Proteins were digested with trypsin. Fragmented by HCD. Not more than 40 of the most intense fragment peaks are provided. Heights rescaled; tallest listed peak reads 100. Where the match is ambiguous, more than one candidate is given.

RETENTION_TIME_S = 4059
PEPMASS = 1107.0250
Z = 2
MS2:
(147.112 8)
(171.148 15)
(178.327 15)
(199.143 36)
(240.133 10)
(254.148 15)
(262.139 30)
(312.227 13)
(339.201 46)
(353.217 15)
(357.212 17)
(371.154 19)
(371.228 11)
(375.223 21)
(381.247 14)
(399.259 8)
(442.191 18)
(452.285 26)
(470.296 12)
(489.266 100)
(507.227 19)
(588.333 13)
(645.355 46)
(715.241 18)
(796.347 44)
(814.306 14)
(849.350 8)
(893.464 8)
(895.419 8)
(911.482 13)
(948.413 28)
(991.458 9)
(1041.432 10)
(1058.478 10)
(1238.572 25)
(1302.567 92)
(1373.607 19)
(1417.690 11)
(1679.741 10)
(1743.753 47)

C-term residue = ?
Residue: lysine (K).

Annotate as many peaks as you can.
147.112 [y1], 262.139 [y2], 375.223 [y3], 489.266 [y4], 588.333 [y5], 645.355 [y6], 796.347 [y7], 895.419 [y8], 1058.478 [y9], 1302.567 [y11], 1373.607 [y12], 1743.753 [y16], 199.143 [b2], 312.227 [b3], 399.259 [b4], 470.296 [b5], 911.482 [b10], 1417.690 [b14], 357.212 [y3-H2O], 1238.572 [y11-CH4SO], 381.247 [b4-H2O], 452.285 [b5-H2O], 893.464 [b10-H2O], 171.148 [a2], 371.154 [int. PSAD], 371.228 [int. VISA], 442.191 [int. PSADA], 507.227 [int. PM(ox)YV], 715.241 [int. PM(ox)YVC(triox)G]

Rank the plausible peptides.
VVISAPSADAPM(ox)YVC(triox)GVNLDK
Assignment confidence: good, 85%
Alternative assignments: n/a

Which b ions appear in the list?
b2, b3, b4, b5, b10 and b14.

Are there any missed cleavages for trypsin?
Zero.

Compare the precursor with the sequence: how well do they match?
With a calculated m/z of 1107.0269, the error comes to -1.7 ppm.